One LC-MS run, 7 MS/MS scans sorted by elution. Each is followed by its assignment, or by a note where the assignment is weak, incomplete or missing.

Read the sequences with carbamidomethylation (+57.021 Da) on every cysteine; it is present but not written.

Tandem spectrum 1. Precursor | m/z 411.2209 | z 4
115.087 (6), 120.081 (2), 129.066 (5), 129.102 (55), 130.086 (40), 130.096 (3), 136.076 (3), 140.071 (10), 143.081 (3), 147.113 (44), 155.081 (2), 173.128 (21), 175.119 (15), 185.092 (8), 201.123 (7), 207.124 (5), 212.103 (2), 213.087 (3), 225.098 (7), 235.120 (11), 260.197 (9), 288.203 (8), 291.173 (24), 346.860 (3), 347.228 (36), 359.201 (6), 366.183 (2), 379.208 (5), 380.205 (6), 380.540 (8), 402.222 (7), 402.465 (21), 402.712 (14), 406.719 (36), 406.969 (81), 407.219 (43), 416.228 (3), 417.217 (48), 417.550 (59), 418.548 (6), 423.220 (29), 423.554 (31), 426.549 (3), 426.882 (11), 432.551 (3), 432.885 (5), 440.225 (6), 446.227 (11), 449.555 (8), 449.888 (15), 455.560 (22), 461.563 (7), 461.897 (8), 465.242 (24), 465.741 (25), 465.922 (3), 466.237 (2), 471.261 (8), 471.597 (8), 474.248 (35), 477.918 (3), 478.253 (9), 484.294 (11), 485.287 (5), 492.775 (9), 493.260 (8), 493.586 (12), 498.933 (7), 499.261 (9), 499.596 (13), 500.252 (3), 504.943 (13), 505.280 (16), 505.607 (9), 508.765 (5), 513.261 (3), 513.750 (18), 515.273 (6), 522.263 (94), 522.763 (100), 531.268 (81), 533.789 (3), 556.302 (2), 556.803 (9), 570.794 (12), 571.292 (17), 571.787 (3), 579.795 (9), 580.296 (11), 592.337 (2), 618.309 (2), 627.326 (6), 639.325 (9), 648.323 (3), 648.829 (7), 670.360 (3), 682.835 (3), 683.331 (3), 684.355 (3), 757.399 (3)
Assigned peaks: no ion series assigned
Top hit: no confident match
Observed mass: 1640.854 Da

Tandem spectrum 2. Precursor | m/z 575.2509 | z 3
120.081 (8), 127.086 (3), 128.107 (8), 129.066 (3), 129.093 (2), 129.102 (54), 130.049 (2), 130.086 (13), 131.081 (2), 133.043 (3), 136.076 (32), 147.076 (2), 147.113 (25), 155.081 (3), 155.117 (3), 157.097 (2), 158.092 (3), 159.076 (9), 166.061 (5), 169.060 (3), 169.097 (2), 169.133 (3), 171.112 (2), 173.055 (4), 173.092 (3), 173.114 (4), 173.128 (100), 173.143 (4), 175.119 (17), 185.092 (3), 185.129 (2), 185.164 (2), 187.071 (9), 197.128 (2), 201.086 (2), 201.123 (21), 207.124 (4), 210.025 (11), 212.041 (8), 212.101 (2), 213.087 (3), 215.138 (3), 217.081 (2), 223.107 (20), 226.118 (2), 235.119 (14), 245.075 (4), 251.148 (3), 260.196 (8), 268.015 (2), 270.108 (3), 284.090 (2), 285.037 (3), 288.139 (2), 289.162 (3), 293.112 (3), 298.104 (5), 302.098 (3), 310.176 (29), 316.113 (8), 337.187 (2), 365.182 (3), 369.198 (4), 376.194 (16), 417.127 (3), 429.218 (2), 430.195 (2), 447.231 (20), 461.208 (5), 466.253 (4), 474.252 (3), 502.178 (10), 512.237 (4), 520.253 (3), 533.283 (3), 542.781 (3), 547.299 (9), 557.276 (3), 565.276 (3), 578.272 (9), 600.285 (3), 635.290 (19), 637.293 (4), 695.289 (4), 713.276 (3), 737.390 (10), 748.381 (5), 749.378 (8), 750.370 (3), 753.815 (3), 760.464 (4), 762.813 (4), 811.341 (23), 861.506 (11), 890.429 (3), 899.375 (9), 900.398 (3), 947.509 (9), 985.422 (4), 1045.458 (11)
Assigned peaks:
158.092	y1-NH3
173.055	b2
175.119	y1
284.090	b3-H2O
289.162	y3
302.098	b3
376.194	y4
417.127	b4
429.218	y5-H2O
447.231	y5
578.272	y6
635.290	y7
748.381	y8
749.378	y8 iso1
Top hit: DGEDEGDKELGMASGGR picked at isotope +1
Estimated probability: 0.90
Also possible: none
Bonds covered: 10 of 16 | Source protein: EF-hand domain-containing protein (PANT1444_LOCUS8925, A0A7S0HJ99) | Protein's organism: Phaeocystis antarctica | Observed mass: 1722.731 Da (M+1 peak)

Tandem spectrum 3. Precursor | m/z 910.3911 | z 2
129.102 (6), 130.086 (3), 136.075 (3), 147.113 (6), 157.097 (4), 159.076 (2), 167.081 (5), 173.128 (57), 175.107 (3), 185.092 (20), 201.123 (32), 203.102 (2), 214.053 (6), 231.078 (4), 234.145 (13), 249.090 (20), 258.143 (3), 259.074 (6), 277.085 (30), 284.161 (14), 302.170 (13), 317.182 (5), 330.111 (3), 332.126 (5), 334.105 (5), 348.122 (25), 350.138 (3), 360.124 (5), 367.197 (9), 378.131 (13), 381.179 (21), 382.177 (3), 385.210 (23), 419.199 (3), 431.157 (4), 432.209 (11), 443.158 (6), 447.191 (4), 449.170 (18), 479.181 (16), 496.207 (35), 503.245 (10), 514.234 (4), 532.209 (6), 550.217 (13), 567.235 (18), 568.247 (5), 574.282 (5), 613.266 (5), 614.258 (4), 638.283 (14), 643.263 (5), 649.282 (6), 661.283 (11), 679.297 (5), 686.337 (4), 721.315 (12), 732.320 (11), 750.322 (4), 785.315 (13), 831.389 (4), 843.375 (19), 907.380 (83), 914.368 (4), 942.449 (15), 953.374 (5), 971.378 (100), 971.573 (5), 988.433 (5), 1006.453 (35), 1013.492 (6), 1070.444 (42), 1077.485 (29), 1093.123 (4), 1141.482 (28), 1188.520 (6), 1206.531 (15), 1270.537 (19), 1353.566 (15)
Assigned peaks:
129.102	y1-H2O
130.086	y1-NH3
147.113	y1
173.128	a2
201.123	b2
234.145	y2
284.161	b3-H2O
302.170	b3
330.111	internal M(ox)EA-H2O
332.126	internal TTM(ox)-H2O
334.105	internal DMS
348.122	internal M(ox)EA
350.138	internal TTM(ox)
360.124	internal TM(ox)E-H2O
378.131	internal TM(ox)E
385.210	b4-H2O
447.191	internal M(ox)EAV
449.170	y8-NH3^2
479.181	internal TTM(ox)E
661.283	b6-H2O
679.297	b6
686.337	b7-CH4SO
732.320	b7-H2O
785.315	y7
831.389	b8-H2O
953.374	y9-H2O
971.378	y9
1070.444	y10
1141.482	y11
1270.537	y12
1353.566	y13-CH4SO
Top hit: SITTM(ox)EAVGEM(diox)AADMSK
Estimated probability: 0.60
Also possible: SITTM(ox)EAVGEMAADM(diox)SK - 0.25
Observed mass: 1818.768 Da

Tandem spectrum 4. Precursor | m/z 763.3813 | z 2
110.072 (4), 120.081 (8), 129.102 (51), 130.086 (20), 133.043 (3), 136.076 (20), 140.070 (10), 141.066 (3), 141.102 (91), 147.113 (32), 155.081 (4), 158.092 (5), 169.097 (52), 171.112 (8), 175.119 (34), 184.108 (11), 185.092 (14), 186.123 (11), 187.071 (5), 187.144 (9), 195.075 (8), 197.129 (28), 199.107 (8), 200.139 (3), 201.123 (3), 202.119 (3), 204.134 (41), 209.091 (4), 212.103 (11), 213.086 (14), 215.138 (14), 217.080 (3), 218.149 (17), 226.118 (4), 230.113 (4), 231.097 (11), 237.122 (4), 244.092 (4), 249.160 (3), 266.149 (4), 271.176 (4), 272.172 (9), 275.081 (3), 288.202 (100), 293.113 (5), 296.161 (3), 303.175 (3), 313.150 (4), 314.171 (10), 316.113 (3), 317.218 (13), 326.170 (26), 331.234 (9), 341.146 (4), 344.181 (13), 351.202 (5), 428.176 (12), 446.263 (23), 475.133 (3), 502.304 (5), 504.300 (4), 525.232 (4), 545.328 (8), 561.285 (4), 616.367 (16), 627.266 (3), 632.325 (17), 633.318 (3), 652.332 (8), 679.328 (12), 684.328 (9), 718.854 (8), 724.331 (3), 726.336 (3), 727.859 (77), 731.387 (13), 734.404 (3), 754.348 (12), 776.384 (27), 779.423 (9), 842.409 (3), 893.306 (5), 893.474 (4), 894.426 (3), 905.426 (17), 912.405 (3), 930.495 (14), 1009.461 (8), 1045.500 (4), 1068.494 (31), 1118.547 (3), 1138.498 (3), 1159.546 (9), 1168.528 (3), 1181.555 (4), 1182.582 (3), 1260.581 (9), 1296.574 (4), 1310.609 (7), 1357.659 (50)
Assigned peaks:
129.102	y1-H2O
130.086	y1-NH3
141.102	a2
147.113	y1
169.097	b2
186.123	y2-H2O
204.134	y2
266.149	b3
296.161	internal PPT
313.150	internal PTN
316.113	internal ADE
317.218	y3
428.176	internal PTND
446.263	y4
525.232	internal PPTND
561.285	y5
632.325	y6
679.328	y13^2
718.854	y14-H2O^2
727.859	y14^2
731.387	y7
894.426	b9
930.495	y9
1045.500	y10
1159.546	y11
1357.659	y13
Top hit: APPTNDAQVADELGK
Estimated probability: 0.99
Also possible: none
Bonds covered: 13 of 14 | Observed mass: 1524.748 Da | Cleavage: one end was not made by the enzyme

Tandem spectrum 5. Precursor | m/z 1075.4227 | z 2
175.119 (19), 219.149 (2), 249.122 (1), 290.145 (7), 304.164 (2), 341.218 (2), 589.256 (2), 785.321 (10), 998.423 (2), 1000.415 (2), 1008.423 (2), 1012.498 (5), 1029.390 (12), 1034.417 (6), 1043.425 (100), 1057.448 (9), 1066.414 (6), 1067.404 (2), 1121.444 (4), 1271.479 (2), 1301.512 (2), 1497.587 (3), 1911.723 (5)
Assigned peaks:
175.119	y1
219.149	a2
290.145	y2
304.164	b3
341.218	internal VGLA
589.256	y5-CH4SO
785.321	b7
1029.390	b9
1043.425	p-CH4SO^2
1057.448	y9-CH4SO
1066.414	p-H2O^2
1121.444	y9
1271.479	b11
1301.512	y11-CH4SO
1497.587	b13
1911.723	b17-CH4SO
Top hit: FVGLACDEDNQPEM(ox)SEDR with a sodium ion in place of a proton (+21.982 Da) (unlocalised)
Estimated probability: 0.40
Also possible: none
Observed mass: 2148.831 Da

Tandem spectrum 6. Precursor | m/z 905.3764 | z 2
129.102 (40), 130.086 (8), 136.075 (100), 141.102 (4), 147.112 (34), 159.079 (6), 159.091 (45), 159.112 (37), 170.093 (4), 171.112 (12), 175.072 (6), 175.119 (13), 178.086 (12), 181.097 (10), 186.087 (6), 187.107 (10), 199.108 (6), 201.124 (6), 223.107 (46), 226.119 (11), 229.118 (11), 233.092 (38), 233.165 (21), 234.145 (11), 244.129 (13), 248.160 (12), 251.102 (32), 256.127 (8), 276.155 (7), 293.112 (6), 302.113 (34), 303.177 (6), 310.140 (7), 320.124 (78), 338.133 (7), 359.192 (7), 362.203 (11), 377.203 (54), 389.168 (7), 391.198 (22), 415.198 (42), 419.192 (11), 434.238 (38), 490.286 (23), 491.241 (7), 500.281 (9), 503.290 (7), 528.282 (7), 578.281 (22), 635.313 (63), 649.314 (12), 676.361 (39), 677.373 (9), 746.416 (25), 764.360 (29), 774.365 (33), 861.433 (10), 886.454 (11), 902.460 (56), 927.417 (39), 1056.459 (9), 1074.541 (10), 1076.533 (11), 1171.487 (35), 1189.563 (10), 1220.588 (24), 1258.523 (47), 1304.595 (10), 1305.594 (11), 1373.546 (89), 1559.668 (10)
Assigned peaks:
129.102	y1-H2O
130.086	y1-NH3
136.075	Imm-Y
147.112	y1
159.091	Imm-W
159.112	internal SV-CO
175.072	internal SS
186.087	internal GQ
187.107	internal SV
223.107	a2
233.092	b2-H2O
248.160	y2
251.102	b2
293.112	internal EY
310.140	a3
320.124	b3-H2O
338.133	b3
389.168	internal SSVD
419.192	b4-H2O
635.313	y5
764.360	y6
927.417	y7
1056.459	y8
1171.487	y9
1258.523	y10
1373.546	y11
Top hit: YSSVDSDEYEGQW(ox)TK
Estimated probability: 0.30
Also possible: none
Observed mass: 1808.738 Da

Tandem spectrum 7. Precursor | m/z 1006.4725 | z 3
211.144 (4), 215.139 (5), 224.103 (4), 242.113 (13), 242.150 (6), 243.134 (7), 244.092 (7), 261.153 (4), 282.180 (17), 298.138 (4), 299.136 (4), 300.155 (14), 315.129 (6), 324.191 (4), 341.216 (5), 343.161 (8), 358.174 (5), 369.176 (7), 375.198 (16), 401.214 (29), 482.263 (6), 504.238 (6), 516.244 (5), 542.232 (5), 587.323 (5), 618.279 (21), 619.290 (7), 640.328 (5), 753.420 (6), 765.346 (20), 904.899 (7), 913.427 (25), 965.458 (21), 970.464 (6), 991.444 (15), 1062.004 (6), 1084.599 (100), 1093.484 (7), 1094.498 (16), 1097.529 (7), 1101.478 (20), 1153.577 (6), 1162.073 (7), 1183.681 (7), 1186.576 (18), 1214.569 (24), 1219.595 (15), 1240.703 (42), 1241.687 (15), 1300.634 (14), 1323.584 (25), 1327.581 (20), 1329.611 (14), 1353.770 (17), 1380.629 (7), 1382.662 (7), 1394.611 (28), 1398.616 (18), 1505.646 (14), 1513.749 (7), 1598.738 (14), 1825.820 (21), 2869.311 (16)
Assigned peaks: no ion series assigned
Top hit: not identified
Observed mass: 3016.396 Da

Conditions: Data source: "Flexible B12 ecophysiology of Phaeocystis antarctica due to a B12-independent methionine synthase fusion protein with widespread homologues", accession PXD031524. Organism(s): Phaeocystis antarctica. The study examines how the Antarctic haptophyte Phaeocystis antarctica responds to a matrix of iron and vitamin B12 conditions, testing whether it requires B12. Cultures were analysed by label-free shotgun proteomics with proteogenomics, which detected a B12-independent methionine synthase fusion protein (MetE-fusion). Tryptic digests of culture proteins; trap and C18 reverse-phase nano-LC (140 min gradient) on a Q Exactive Orbitrap, data-dependent top-10 MS2, label-free. Proteins were proteolysed with trypsin. The data come from Q Exactive.